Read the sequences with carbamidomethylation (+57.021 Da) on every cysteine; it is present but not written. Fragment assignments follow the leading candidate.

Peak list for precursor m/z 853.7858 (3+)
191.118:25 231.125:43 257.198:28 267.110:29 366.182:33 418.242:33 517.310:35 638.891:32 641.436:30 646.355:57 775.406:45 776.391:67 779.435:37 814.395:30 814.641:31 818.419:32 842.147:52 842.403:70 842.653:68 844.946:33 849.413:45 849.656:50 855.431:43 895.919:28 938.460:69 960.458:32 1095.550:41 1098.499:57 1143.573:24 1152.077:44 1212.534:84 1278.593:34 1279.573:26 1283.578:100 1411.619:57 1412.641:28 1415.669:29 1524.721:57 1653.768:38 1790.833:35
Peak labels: 418.242 [y3+ +KDR] | 517.310 [y4+ +V] | 646.355 [y5+ +E] | 775.406 [y6+ +E] | 938.460 [y7+ +Y] | 1098.499 [y8+ +C] | 1212.534 [y9+ +N] | 1283.578 [y10+ +A] | 1411.619 [y11+ +Q] | 1524.721 [y12+ +L] | 1653.768 [y13+ +E] | 1790.833 [y14+ +H] | 895.919 [y14++] | 1095.550 [y18++] | 1152.077 [y19++ +L] | 257.198 [b2+ +KK] | 641.436 [b6+] | 638.891 [b11++] | 1143.573 [y19-NH3++] | 267.110 [HE internal]
Suggested sequence: KKLTGIKHELQANCYEEVKDR (99%)
PTMs: only the fixed ones
Intensity explained: 53%
Protein: Cofilin-1 (CFL1, P23528)
Position in protein: 126-146
Organism: Homo sapiens
Order taken from the database: T4-I6, K19-R21

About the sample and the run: This sample is of Homo sapiens origin. Experimental condition: material: cultured colon cancer cells; method: Q Exactive LC-MS/MS. Digestion protease: trypsin. The fragmentation method was HCD.